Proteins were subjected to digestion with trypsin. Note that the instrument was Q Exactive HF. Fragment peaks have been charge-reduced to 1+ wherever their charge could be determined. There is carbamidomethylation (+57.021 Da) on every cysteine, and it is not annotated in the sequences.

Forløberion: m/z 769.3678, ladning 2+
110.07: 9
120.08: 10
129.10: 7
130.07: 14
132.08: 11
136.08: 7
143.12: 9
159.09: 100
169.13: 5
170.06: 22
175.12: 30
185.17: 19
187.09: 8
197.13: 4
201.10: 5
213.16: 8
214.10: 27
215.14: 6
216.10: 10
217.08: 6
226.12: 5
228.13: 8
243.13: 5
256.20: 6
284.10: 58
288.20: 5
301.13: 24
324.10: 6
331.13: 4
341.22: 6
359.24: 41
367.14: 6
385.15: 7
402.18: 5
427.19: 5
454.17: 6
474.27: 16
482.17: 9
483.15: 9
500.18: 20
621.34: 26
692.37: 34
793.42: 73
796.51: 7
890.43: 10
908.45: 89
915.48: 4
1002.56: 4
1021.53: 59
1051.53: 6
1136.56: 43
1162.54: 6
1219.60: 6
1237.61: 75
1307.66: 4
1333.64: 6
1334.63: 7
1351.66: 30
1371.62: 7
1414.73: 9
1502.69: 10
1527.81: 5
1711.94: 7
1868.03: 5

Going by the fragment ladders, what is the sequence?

The precursor is at m/z 769.3678, its charge is 2+, and its neutral mass is 1536.721 Da.

The y ladder begins at 19.018 (water plus a proton) and is read from the C-terminus:
y1 175.12: +156.10 = R
y2 288.20: +113.08 = L/I
y3 359.24: +71.04 = A
y4 474.27: +115.03 = D
y5 621.34: +147.07 = F
y6 692.37: +71.03 = A
y7 793.42: +101.05 = T
y8 908.45: +115.03 = D
y9 1021.53: +113.08 = L/I
y10 1136.56: +115.03 = D
y11 1237.61: +101.05 = T
y12 1351.66: +114.05 = N
What remains between the final y ion and the whole peptide (MH+)? 186.07 = W

Starting from a proton (1.007), the b series reads from the N-terminus:
b2 301.13: +300.12 = a gap that fits H + Y, or N + W (order open)
b3 402.18: +101.05 = T

Peptide: WNTDLDTAFDALR | calculated mass: 1536.721 Da. The steps do not tell L from I, so the letters chosen there are not shown by the ladders.

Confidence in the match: 0.99
Assigned peaks:
120.08  imm. F
159.09  imm. W
175.12  y1
216.10  internal NT
217.08  internal TD
284.10  b2-NH3
288.20  y2
301.13  b2
331.13  internal NTD
359.24  y3
385.15  b3-NH3
402.18  b3
474.27  y4
500.18  b4-NH3
621.34  y5
692.37  y6
793.42  y7
890.43  y8-H2O
908.45  y8
1021.53  y9
1136.56  y10
1219.60  y11-H2O
1237.61  y11
1333.64  y12-H2O
1334.63  y12-NH3
1351.66  y12